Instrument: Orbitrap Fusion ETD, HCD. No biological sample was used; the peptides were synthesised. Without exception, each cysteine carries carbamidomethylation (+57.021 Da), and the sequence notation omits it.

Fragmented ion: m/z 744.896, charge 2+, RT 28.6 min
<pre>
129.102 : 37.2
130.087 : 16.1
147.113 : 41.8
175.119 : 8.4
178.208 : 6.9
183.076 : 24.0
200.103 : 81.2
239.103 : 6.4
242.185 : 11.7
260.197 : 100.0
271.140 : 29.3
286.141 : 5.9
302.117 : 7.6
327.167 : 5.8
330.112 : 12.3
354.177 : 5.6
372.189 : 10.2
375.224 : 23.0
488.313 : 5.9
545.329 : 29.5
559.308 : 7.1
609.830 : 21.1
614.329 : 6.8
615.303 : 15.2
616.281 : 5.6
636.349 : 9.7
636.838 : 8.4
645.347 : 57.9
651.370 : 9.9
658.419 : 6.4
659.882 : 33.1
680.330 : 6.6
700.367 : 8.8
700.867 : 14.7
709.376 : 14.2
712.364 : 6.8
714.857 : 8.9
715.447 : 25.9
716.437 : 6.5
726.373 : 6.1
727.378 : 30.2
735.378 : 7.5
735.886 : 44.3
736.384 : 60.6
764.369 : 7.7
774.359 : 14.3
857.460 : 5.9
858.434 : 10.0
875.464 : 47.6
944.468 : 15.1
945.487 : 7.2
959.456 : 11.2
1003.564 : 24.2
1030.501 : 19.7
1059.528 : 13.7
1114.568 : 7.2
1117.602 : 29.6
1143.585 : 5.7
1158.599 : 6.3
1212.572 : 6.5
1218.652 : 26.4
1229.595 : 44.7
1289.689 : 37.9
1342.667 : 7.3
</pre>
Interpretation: AQATNKCGLGLDLK [firm]
Modifications: only the fixed ones; Share of listed intensity explained: 81%; Observed mass: 1487.777 Da; Residues whose order the peaks leave open: none
Marked peaks:
<pre>
129.102 : 37.2 y1-H2O
130.087 : 16.1 y1-NH3
147.113 : 41.8 y1
175.119 : 8.4 none
178.208 : 6.9 none
183.076 : 24.0 b2-NH3
200.103 : 81.2 b2
239.103 : 6.4 none
242.185 : 11.7 y2-H2O
260.197 : 100.0 y2
271.140 : 29.3 b3
286.141 : 5.9 int GLD
302.117 : 7.6 none
327.167 : 5.8 none
330.112 : 12.3 none
354.177 : 5.6 b4-H2O
372.189 : 10.2 b4
375.224 : 23.0 y3
488.313 : 5.9 y4
545.329 : 29.5 y5
559.308 : 7.1 y10++
609.830 : 21.1 y11++
614.329 : 6.8 b6
615.303 : 15.2 b12++
616.281 : 5.6 none
636.349 : 9.7 y12-H2O++
636.838 : 8.4 y12-NH3++
645.347 : 57.9 y12++
651.370 : 9.9 none
658.419 : 6.4 y6
659.882 : 33.1 none
680.330 : 6.6 none
700.367 : 8.8 y13-H2O++
700.867 : 14.7 y13-NH3++
709.376 : 14.2 y13++
712.364 : 6.8 none
714.857 : 8.9 none
715.447 : 25.9 y7
716.437 : 6.5 none
726.373 : 6.1 none
727.378 : 30.2 none
735.378 : 7.5 none
735.886 : 44.3 parent-H2O++
736.384 : 60.6 parent-NH3++
764.369 : 7.7 none
774.359 : 14.3 b7
857.460 : 5.9 y8-H2O
858.434 : 10.0 y8-NH3
875.464 : 47.6 y8
944.468 : 15.1 b9
945.487 : 7.2 b9 M+1
959.456 : 11.2 none
1003.564 : 24.2 y9
1030.501 : 19.7 none
1059.528 : 13.7 none
1114.568 : 7.2 b11
1117.602 : 29.6 y10
1143.585 : 5.7 none
1158.599 : 6.3 none
1212.572 : 6.5 b12-NH3
1218.652 : 26.4 y11
1229.595 : 44.7 b12
1289.689 : 37.9 y12
1342.667 : 7.3 b13
</pre>